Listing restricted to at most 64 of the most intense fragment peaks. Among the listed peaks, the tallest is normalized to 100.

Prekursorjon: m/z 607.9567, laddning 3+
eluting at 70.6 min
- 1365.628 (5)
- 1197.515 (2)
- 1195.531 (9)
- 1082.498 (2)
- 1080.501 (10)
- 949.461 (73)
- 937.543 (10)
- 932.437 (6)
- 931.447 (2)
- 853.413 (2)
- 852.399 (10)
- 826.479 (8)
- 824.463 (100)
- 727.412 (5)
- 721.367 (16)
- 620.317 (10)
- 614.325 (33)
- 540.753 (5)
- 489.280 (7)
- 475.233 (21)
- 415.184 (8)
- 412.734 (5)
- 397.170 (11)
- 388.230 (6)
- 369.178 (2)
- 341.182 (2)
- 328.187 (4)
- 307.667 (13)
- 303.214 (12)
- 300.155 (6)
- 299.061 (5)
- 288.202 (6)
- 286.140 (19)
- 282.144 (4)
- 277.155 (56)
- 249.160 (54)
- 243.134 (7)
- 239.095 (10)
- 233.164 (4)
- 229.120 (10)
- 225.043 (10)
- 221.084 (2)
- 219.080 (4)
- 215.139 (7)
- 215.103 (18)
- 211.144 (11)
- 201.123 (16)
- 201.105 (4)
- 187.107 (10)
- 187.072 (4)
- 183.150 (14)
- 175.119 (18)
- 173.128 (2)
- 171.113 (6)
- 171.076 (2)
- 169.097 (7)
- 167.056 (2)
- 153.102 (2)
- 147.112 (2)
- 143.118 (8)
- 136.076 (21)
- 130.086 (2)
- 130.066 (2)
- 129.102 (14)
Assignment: VDIEGLDMPMTMGEKR (high, 99%)
Chemical formula: C75H128N20O26S3 | Theoretical neutral mass: 1820.8471 Da | Precursor error: +0.7 ppm | Share of listed intensity explained: 36% | Backbone bonds with an ion: 12 of 15 | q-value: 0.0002 | Order not fixed by the main ion series: V1-D2, G5-L6, G13-E14
Fragment annotation:
175.12 y1
187.11 a2
215.10 b2
282.14 int. IEG-H2O
286.14 int. GLD
300.16 int. IEG
303.21 y2
328.19 b3
415.18 int. DIEG
475.23 y8²⁺
489.28 y4
540.75 y9²⁺
620.32 y5
721.37 y6
852.40 y7
931.45 y8-H2O
932.44 y8-NH3
949.46 y8
1080.50 y9
1195.53 y10
1365.63 y12

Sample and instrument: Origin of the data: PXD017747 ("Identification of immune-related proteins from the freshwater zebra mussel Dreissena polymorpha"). Sample species: Dreissena polymorpha. Cleaved with trypsin. The data come from Q Exactive HF.